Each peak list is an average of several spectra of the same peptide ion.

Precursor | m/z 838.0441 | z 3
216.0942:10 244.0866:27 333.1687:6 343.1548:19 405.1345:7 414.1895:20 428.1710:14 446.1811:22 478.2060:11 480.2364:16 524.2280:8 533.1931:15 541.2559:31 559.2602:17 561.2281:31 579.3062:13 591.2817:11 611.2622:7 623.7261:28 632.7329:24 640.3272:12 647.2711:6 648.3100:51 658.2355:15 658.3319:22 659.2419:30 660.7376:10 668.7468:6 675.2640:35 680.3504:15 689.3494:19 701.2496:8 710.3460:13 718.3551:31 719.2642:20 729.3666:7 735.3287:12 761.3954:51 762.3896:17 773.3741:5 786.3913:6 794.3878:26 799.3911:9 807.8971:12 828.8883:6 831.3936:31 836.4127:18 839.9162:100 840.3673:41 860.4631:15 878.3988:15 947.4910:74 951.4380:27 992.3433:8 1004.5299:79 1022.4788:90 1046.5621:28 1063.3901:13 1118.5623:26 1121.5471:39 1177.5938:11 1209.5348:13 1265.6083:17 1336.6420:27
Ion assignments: y4 (478.2060), y5 +L (591.2817), y6 +G (648.3100), y7 +I (761.3954), y8 +V (860.4631), y9 +S (947.4910), y10 +V (1046.5621), y11 +M (1177.5938), b4 (405.1345), b5 +Q (533.1931), b7 +DA (719.2642), b10 +SDA (992.3433), b11 +A (1063.3901), b7-H2O (701.2496), y7 iso1 (762.3896)
Leading candidate: GEAM(+15.99)QDASDAANSAMVSVIGLDSEK - almost certain, 99%
Mods: oxidation on M4
Explained intensity: 24%

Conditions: Species: Zea mays. Fragment ions were generated by CID.